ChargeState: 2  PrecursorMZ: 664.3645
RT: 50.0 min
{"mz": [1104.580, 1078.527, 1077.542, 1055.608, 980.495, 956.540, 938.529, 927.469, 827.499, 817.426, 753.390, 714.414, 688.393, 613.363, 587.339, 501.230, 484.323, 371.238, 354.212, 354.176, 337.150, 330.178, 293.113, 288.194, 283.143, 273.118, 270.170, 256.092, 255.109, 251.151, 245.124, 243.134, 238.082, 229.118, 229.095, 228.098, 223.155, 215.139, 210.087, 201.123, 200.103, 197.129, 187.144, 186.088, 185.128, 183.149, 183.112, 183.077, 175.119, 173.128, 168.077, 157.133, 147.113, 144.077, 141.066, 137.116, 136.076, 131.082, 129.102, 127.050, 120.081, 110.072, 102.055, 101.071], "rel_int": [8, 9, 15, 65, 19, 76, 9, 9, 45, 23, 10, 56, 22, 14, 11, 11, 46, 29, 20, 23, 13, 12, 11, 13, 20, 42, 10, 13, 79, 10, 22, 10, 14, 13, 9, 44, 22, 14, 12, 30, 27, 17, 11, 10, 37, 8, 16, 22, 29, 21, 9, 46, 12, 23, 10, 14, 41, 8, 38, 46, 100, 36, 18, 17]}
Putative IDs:
1. (cam)-NTVEITELPVR (0.70)
2. none of these (0.30)
Matched peaks: immonium E 102.055 | a(1) 144.077 | y(1) 175.119 | a(2) 245.124 | b(2)-H2O 255.109 | b(2)-NH3 256.092 | b(2) 273.118 | b(3)-H2O 354.176 | y(3)-NH3 354.212 | y(3) 371.238 | y(4) 484.323 | b(4) 501.230 | y(5) 613.363 | y(6) 714.414 | y(7) 827.499 | y(8)-H2O 938.529 | y(8) 956.540 | y(9) 1055.608

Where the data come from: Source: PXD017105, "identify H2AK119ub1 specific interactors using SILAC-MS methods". Sample species: Homo sapiens. Experimental condition: strain: HEK293T; material: nuclear extract pull-down; extract: mononucleosome pull-down, in-gel digest; bait: H2AK119ub1 mononucleosome and unmodified H2A mononucleosome mixed. The peptides come from proteins digested with trypsin. Run on Q Exactive, fragmented with HCD.